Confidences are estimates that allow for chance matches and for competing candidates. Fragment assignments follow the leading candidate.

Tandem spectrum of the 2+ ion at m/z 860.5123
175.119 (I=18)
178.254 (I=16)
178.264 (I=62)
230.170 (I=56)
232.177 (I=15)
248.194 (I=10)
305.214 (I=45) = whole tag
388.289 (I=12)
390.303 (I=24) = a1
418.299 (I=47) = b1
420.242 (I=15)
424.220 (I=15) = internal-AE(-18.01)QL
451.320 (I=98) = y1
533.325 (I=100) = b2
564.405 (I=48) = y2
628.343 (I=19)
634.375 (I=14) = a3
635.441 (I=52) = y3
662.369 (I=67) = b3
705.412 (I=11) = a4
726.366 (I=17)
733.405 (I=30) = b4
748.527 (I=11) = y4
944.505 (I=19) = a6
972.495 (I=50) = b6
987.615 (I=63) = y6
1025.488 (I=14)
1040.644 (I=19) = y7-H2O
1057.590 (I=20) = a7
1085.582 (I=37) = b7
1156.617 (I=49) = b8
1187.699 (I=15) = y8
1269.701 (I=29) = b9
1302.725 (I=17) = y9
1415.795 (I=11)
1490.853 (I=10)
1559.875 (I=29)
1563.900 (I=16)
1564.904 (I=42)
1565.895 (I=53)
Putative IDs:
- (+304.21)-LDEAE(-18.01)QLALK(+304.21) [45%]
- (+304.21)-LDEAE(-18.01)QIALK(+304.21) [45%]
Precursor neutral mass: 1719.010 Da

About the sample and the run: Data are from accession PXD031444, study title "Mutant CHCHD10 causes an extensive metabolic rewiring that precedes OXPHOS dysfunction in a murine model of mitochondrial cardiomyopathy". Species: Mus musculus. Recorded for this sample: material: heart. The protein sample was treated with trypsin for digestion. Mass spectrometer Orbitrap Fusion Lumos, fragmentation HCD.